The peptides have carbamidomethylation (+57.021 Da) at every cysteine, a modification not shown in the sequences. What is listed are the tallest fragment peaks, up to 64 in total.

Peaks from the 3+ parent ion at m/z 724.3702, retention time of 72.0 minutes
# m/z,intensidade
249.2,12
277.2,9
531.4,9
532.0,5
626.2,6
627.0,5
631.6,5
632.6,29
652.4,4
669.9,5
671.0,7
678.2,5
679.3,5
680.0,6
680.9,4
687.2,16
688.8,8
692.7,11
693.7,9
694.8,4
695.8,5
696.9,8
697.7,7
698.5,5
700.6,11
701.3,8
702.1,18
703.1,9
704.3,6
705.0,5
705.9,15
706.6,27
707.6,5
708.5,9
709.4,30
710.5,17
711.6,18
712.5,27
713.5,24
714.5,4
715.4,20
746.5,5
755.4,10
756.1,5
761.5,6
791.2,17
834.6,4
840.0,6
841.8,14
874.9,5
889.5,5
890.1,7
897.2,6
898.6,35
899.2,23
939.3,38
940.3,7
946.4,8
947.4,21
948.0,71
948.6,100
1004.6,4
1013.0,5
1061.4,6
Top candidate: YIVNTAHPVDGGWGLHSVDK(+6) [0.99]
Mass error: -0.7 ppm
Intensity explained: 30%
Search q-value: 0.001
Species: Saccharomyces cerevisiae
Precursor neutral mass: 2170.089 Da
Residues the ladder does not order: Y1-I2, T5-A6, H7-D10, G14-K20
Assignments:
249.2: a2
277.2: b2
531.4: y10²⁺
632.6: y18³⁺
705.9: b13²⁺
755.4: y14²⁺
761.5: y7
791.2: y15²⁺ or b15²⁺
841.8: y16²⁺
898.6: y17²⁺
947.4: y8
948.0: y18²⁺
1061.4: y10

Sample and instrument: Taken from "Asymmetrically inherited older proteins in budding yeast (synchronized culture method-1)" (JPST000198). The sample was obtained from Saccharomyces cerevisiae. The sample: material: daughter cells; treatment: alpha-factor synchronization; time: one cell cycle after G1 release; fraction: fraction 13. Proteolysis was carried out with trypsin. Spectrometer: LTQ Orbitrap. Fragment tolerance: 0.5 m/z.